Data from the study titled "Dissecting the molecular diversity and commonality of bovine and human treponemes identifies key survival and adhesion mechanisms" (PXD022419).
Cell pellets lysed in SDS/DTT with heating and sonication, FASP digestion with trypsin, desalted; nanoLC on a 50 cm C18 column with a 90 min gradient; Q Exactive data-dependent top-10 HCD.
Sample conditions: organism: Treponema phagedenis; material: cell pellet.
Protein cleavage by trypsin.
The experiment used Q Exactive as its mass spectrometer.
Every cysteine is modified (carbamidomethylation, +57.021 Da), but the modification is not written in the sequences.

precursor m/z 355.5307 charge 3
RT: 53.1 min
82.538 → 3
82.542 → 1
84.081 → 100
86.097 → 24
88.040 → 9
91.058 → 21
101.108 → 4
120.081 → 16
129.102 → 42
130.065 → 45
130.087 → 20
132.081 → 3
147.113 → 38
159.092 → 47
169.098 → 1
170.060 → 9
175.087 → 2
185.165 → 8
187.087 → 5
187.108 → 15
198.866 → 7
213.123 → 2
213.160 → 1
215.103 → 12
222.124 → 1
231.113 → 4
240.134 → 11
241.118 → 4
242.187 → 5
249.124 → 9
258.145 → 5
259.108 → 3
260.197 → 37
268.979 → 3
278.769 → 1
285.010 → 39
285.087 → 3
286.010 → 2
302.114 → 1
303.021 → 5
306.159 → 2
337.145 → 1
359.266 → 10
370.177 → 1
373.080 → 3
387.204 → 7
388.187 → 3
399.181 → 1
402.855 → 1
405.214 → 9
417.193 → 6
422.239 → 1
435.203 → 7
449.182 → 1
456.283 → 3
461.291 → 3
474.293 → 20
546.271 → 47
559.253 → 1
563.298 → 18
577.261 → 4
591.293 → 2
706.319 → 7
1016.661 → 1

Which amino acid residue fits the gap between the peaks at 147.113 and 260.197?
Gap of 113.084 observed, consistent with residue mass 113.084 for leucine or isoleucine (L/I).

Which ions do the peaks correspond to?
m/z 84.081: immonium K-NH3
m/z 86.097: immonium L/I
m/z 88.040: immonium D
m/z 101.108: a1
m/z 120.081: immonium F
m/z 129.102: y1-H2O
m/z 130.087: y1-NH3
m/z 147.113: y1
m/z 159.092: immonium W
m/z 240.134: b2-H2O
m/z 241.118: b2-NH3
m/z 242.187: y2-H2O
m/z 258.145: b2
m/z 260.197: y2
m/z 359.266: y3
m/z 387.204: b3-H2O
m/z 388.187: b3-NH3
m/z 405.214: b3
m/z 449.182: internal FWD
m/z 456.283: y4-H2O
m/z 474.293: y4
m/z 563.298: a4
m/z 591.293: b4
m/z 706.319: b5

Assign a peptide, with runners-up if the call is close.
- KEFWDVLK 99%

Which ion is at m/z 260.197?
At m/z 260.197 the ion is y2, which denotes the last 2 residues (LK), charge 1+.

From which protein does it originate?
SMC-Scp complex subunit ScpB (scpB, A0A0B7GU06, Treponema phagedenis), residues 68 to 75.

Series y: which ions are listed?
y1, y2, y3 and y4.

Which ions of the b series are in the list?
b2, b3, b4 and b5.